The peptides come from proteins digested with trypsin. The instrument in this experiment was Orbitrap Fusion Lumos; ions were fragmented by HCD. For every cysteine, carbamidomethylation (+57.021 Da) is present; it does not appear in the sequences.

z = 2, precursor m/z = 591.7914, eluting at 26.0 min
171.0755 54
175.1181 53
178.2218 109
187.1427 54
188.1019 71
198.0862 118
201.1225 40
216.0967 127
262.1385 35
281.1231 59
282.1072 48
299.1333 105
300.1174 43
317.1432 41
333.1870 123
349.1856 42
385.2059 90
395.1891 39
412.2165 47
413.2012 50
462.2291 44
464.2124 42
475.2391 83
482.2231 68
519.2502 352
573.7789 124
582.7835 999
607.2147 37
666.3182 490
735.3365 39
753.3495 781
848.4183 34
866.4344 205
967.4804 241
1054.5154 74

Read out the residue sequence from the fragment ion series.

The neutral mass calculated from the precursor m/z 591.7914 and charge 2+ is 1181.568 Da.

Starting from water plus a proton (19.018), the y series reads from the C-terminus:
y1 175.1181: +156.1003 = R
y3 333.1870: +158.0689 = a mass that would fit A + S, or G + T
y4 462.2291: +129.0421 = E
y5 519.2502: +57.0211 = G
y6 666.3182: +147.0680 = F
y7 753.3495: +87.0313 = S
y8 866.4344: +113.0849 = L/I
y9 967.4804: +101.0460 = T
y10 1054.5154: +87.0350 = S
From the last y ion up to MH+: 128.06 = Q

With a proton (1.007) as the starting point, the b ladder from the N-terminus reads:
b2 216.0967: +215.0894 = a mass that would fit N + T, or Q + S
b3 317.1432: +101.0465 = T

Together the steps give QSTLSFGE{158.0689}R, with each open stretch written as its mass. Any L could be I.

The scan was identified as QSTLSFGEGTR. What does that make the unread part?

158.0689 Da is GT, whose residues add up to 158.069.
Total: 1181.568 Da calculated, 1181.568 Da from the precursor.

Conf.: confident, 99%
Fragment assignments:
582.7835,prec-H2O++
753.3495,y7+
666.3182,y6+
519.2502,y5+
967.4804,y9+
866.4344,y8+
216.0967,b2+
333.1870,y3+
198.0862,b2-H2O+
299.1333,b3-H2O+
475.2391,y9-H2O++
1054.5154,y10+
188.1019,a2+
175.1181,y1+
413.2012,b4-NH3+
412.2165,b4-H2O+
462.2291,y4+
300.1174,b3-NH3+
317.1432,b3+
201.1225,int(LS)
735.3365,y7-H2O+
848.4183,y8-H2O+